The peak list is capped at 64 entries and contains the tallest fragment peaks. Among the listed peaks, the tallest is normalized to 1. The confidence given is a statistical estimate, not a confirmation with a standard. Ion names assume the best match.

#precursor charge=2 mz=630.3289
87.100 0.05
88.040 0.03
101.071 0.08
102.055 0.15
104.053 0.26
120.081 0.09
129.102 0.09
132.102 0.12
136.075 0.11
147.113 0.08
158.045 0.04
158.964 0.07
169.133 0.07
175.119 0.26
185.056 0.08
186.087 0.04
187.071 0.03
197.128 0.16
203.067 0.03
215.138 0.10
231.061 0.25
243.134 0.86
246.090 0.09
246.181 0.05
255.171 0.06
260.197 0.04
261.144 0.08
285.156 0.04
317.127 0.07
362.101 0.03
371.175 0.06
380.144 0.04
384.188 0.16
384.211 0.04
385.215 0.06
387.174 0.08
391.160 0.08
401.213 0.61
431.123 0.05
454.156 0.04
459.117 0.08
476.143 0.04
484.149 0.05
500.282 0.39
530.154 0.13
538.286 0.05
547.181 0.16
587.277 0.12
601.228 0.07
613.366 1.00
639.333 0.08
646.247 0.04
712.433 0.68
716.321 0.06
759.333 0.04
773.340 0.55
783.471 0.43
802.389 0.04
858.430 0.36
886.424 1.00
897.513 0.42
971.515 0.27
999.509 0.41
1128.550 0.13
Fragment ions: Imm-E (102.055), y1 (132.102), y2-H2O (243.134), y2 (261.144), b7++ (387.174), b5 (587.277), b6 (716.321), b7 (773.340), a8 (858.430), b8 (886.424), a9 (971.515), b9 (999.509), b10 (1128.550)
Likeliest peptide: RTEAEEGILEL
Estimated probability: 99%
Alternative assignments: none
Chemical formula: C53H90N14O21 | Bond coverage: 6 of 10 | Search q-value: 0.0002 | Protein: Putative SAM-dependent methyltransferase (NVIE_019750, A0A060HRS8) | Position in protein: 823-833 | Protein's organism: Nitrososphaera viennensis | Order not shown by the fragments: R1-E5

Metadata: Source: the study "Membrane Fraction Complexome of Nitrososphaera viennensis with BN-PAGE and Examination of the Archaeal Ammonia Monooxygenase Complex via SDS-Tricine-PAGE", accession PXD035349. Biological source: Nitrososphaera viennensis EN76. The sample: strain: EN76; material: membrane fraction; medium: freshwater medium with ammonium chloride and pyruvate; setting: continuous bioreactor culture; extract: n-dodecyl-beta-D-maltoside solubilised membrane proteins, gel bands. Enzymatic digestion was performed using trypsin. Which instrument? Q Exactive HF. Where isotope peaks gave a fragment's charge, it was converted to its singly charged m/z.